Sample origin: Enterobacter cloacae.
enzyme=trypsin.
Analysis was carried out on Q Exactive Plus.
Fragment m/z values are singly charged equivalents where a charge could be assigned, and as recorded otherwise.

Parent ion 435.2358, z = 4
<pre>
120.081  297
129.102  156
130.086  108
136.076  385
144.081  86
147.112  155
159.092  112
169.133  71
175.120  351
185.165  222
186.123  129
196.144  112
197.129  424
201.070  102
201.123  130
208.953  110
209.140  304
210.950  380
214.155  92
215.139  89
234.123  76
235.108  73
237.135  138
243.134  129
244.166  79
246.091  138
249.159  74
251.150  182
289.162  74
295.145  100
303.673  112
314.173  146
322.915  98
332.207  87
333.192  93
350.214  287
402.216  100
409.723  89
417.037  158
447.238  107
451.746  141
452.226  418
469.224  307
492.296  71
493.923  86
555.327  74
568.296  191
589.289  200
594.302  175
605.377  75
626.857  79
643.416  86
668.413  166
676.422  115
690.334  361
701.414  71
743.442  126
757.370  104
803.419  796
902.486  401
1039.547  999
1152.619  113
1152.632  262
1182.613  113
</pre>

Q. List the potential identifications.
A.
  QLMNVLHVITHYNR: 99%

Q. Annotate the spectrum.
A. {"1039.547": "y8", "803.419": "y6", "197.129": "IT-H2O internal", "452.226": "y3", "902.486": "y7", "136.076": "imm(Y)", "690.334": "y5", "175.120": "y1", "469.224": "b4-H2O", "209.140": "HV-CO internal", "1152.632": "y9", "589.289": "y4", "568.296": "b5-H2O", "251.150": "LH internal", "451.746": "y7++", "237.135": "HV internal", "246.091": "MN internal", "295.145": "y4++", "402.216": "y6++", "214.155": "a2", "409.723": "b7-H2O++", "215.139": "IT internal", "289.162": "y2"}